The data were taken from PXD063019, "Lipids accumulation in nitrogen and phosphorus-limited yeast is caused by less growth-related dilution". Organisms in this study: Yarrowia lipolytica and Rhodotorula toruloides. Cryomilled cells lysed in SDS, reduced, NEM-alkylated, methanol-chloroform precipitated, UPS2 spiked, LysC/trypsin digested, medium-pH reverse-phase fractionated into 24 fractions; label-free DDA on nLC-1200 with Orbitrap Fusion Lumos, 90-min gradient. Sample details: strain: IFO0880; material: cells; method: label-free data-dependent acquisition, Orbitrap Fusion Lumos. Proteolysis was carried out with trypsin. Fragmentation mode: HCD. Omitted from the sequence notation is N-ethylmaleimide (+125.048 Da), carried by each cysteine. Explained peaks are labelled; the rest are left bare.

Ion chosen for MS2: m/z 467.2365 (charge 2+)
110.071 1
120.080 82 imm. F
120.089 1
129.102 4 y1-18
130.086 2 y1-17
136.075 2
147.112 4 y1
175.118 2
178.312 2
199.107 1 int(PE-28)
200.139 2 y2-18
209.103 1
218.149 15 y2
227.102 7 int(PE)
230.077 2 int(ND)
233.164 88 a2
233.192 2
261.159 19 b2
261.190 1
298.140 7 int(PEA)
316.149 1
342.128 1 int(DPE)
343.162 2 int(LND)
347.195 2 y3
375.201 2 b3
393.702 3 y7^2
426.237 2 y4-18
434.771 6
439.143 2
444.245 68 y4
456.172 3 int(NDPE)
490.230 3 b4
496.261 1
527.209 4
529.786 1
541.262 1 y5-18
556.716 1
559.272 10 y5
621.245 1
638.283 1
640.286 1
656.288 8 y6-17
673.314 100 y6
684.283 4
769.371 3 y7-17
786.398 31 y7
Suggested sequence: FLNDPEAK
Match confidence: confident
PTMs: none
Monoisotopic mass: 932.4603 Da
Explained intensity: 93%
Bond coverage: 7 of 7
Neutral mass: 932.458 Da
Order not shown by the fragments: none